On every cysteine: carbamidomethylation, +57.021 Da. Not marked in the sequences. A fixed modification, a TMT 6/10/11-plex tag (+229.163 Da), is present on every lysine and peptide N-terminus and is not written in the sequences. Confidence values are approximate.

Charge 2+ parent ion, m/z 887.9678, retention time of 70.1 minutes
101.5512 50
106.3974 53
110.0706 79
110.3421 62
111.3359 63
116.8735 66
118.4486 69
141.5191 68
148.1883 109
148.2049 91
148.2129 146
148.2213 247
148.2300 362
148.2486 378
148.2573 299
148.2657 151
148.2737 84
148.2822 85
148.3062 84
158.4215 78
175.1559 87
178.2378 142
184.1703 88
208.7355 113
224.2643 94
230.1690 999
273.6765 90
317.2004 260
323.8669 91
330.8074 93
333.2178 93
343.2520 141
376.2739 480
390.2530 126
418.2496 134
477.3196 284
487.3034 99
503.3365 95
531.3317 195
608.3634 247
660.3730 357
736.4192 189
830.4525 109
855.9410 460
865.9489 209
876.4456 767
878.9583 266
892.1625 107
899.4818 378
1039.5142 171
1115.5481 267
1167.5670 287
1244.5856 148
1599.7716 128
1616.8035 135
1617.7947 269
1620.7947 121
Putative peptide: STLETDYQMTK
Probability correct: 99%
Alternatives: n/a
Chemical formula: C71[13C]8H129N15[15N]2O26S
Precursor error: -0.8 ppm
Intensity explained: 52%
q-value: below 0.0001
Source protein: Adenosine deaminase (ADA, A0ABI7YI20)
Organism: Felis catus
Observed mass: 1773.921 Da
Residues whose order the peaks leave open: T5-D6
Peak labels:
230.17 → whole tag
317.20 → b1
376.27 → y1
390.25 → a2
418.25 → b2
477.32 → y2
503.34 → a3
531.33 → b3
608.36 → y3
660.37 → b4
736.42 → y4
876.45 → b6
878.96 → precursor-H2O++
899.48 → y5
1039.51 → b7
1115.55 → y7
1167.57 → b8
1244.59 → y8

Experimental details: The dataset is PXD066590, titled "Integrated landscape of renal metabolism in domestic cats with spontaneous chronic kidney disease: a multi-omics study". Sampled organism(s): Felis catus. Experimental condition: material: kidney cortex. The digestion used trypsin. MS/MS acquired on Orbitrap Fusion Lumos.